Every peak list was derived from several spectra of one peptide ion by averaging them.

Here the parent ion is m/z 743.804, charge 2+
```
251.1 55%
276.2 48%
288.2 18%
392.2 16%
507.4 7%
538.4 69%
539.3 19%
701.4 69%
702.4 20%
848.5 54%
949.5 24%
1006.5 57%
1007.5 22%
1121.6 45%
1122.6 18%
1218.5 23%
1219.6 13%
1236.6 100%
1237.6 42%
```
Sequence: SYN(deam)DGTFYFDEK
P(correct): 99%
Alternative assignments: none close
Chemical formula: C68H87N13O25
Order not fixed by the main ion series: S1-Y2, F9-D10, E11-K12
Labelled peaks: 276.2 -> y(2) | 538.4 -> y(4) | 701.4 -> y(5) | 848.5 -> y(6) | 949.5 -> y(7) | 1006.5 -> y(8) | 1121.6 -> y(9) | 1236.6 -> y(10) | 251.1 -> b(2) | 1218.5 -> y(10)-H2O | 539.3 -> y(4)+i | 702.4 -> y(5)+i | 1007.5 -> y(8)+i | 1122.6 -> y(9)+i | 1237.6 -> y(10)+i

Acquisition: Organism: Zea mays. Acquired with HCD fragmentation. Fragment tolerance: 0.5 m/z.